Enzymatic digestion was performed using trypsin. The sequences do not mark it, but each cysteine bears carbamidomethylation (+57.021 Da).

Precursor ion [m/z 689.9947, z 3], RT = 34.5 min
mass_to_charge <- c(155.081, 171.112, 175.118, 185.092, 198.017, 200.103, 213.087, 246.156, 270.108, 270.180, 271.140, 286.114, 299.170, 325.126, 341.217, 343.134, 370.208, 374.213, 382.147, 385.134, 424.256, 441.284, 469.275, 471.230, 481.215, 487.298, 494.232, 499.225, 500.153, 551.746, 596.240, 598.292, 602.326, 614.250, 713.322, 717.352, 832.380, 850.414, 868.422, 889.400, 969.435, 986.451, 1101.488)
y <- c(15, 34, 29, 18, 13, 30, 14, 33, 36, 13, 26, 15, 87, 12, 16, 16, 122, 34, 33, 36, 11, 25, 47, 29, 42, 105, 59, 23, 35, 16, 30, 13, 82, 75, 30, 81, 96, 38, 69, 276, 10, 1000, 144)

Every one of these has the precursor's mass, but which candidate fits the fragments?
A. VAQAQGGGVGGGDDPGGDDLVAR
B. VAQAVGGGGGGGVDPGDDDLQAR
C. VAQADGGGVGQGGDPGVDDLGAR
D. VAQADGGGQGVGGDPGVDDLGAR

B. The number of matched b and y ions is 5 for A, 15 for B, 5 for C and 5 for D.

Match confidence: very strong, 99%
Fragment annotation:
175.118: y1
246.156: y2
374.213: y3
487.298: y4
602.326: y5
717.352: y6
832.380: y7
889.400: y8
986.451: y9
1101.488: y10
171.112: b2
299.170: b3
370.208: b4
469.275: b5
868.422: b12
850.414: b12-H2O
441.284: a5
155.081: int PG
185.092: int DP-CO
200.103: int AQ
213.087: int DP
270.108: int DPG
271.140: int AQA
385.134: int DPGD